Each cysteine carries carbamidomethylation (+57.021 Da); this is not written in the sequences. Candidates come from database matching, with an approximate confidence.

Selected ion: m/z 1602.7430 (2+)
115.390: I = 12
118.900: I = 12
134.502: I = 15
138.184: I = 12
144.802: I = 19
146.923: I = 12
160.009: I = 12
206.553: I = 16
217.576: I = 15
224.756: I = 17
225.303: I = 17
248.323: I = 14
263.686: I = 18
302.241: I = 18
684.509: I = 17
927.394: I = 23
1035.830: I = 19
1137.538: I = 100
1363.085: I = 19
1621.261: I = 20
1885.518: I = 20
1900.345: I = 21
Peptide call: EIGGIIWFANDDANM[+15.9949]AAYVPIYCSNVER
Conf.: 0.60
Measured neutral mass: 3203.471 Da
Peak annotations:
115.390: I = 12 <?>
118.900: I = 12 <?>
134.502: I = 15 <?>
138.184: I = 12 <?>
144.802: I = 19 <?>
146.923: I = 12 <?>
160.009: I = 12 <?>
206.553: I = 16 <?>
217.576: I = 15 <?>
224.756: I = 17 <?>
225.303: I = 17 <?>
248.323: I = 14 <?>
263.686: I = 18 <?>
302.241: I = 18 <?>
684.509: I = 17 <?>
927.394: I = 23 <y7>
1035.830: I = 19 <?>
1137.538: I = 100 <y9>
1363.085: I = 19 <?>
1621.261: I = 20 <?>
1885.518: I = 20 <?>
1900.345: I = 21 <?>

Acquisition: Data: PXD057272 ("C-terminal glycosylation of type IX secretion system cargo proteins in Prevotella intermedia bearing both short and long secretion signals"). In terms of species, the sample is from Prevotella intermedia ATCC 25611 = DSM 20706. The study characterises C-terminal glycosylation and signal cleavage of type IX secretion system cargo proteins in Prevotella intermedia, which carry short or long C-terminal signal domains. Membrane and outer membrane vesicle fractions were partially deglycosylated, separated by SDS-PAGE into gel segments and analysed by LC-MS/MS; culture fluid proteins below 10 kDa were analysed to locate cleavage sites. Sample details: strain: ATCC 25611; medium: brain-heart infusion and tryptic soy broth with hemin, vitamin K and cysteine; time: 24 h growth. Proteins were proteolysed with trypsin. Acquisition instrument: Orbitrap Fusion Lumos.